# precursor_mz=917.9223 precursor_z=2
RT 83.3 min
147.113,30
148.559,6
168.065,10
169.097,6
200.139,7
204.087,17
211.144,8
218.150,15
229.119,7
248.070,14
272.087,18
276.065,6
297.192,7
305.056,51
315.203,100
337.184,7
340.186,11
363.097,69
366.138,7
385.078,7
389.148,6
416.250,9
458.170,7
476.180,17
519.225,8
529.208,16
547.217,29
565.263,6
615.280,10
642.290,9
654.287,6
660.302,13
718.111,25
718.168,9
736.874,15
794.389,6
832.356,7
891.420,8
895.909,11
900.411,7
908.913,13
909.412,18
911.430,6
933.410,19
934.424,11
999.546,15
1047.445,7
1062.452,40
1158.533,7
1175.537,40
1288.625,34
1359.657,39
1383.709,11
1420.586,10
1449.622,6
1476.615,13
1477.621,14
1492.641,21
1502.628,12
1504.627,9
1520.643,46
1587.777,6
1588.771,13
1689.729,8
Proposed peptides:
- SC(+57.02)DLALLETYC(+57.02)ATPAK and a sodium ion in place of a proton (+21.982 Da), position not fixed by the fragments [probable]
From protein: Insulin-like growth factor 2 (Igf2, P09535)
Observed mass: 1833.830 Da
Peaks accounted for: 147.113 y1; 218.150 y2; 315.203 y3; 416.250 y4; 911.430 y8; 1062.452 y9; 1175.537 y10; 1288.625 y11; 1359.657 y12; 736.874 y13(2+); 1587.777 y14; 794.389 y14(2+); 248.070 b2; 363.097 b3; 476.180 b4; 547.217 b5; 660.302 b6; 1520.643 b13; 200.139 y2-H2O; 297.192 y3-H2O; 458.170 b4-H2O; 529.208 b5-H2O; 642.290 b6-H2O; 1502.628 b13-H2O; 519.225 a5; 1492.641 a13; 908.913 prec-H2O(2+); 909.412 prec-NH3(2+); 169.097 int(PA); 229.119 int(DL); 276.065 int(C(+57.02)D); 389.148 int(C(+57.02)DL)

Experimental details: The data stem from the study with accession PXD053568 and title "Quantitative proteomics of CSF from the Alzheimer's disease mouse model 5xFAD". Origin (species): Mus musculus. Recorded for this sample: material: cerebrospinal fluid. The digestion used trypsin. The instrument in this experiment was Q Exactive HF; ions were fragmented by HCD.